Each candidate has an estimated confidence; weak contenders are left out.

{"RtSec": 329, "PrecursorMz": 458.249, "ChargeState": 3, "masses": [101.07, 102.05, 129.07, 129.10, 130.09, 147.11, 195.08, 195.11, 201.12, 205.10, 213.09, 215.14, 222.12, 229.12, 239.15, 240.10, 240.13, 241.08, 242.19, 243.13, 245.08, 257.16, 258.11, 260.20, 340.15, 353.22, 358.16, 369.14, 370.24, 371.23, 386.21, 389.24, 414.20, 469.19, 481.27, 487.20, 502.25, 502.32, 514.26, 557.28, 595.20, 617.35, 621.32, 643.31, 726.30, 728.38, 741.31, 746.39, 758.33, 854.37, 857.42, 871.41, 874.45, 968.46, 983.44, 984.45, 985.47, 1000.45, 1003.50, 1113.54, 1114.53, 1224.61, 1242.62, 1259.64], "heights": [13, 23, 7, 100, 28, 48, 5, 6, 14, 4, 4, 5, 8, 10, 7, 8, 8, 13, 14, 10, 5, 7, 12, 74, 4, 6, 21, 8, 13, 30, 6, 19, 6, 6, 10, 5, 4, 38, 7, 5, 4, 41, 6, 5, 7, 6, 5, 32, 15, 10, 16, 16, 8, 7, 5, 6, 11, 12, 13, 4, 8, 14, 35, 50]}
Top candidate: IKQEQEDLELK
Posterior probability: 0.70
Other candidates: LKQEQEDLELK, 0.25
These differ only by I and L, which have the same mass.
Measured neutral mass: 1371.725 Da
Peak assignments (top candidate): {"101.07": "Imm-Q", "102.05": "Imm-E", "129.10": "y1-H2O", "130.09": "y1-NH3", "147.11": "y1", "201.12": "int. DL-CO", "215.14": "int. LE-CO", "229.12": "int. DL", "240.10": "int. QE-H2O", "242.19": "b2", "243.13": "int. LE", "245.08": "int. ED", "257.16": "int. KQ", "258.11": "int. QE", "260.20": "y2", "340.15": "int. EDL-H2O", "353.22": "b3-NH3", "358.16": "int. EDL", "370.24": "b3", "371.23": "y3-H2O", "389.24": "y3", "481.27": "b4-H2O", "487.20": "int. EDLE", "502.25": "y8++", "502.32": "y4", "514.26": "int. KQEQ", "557.28": "b9++", "617.35": "y5", "621.32": "y10-H2O++", "728.38": "y6-H2O", "746.39": "y6", "857.42": "y7-NH3", "871.41": "b7", "874.45": "y7", "985.47": "y8-H2O", "1003.50": "y8", "1113.54": "b9", "1114.53": "y9-NH3", "1242.62": "y10-NH3", "1259.64": "y10"}

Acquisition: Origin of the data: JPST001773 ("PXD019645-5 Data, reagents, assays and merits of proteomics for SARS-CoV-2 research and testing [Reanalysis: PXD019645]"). Protein cleavage by trypsin. Note that the instrument was Orbitrap Fusion Lumos.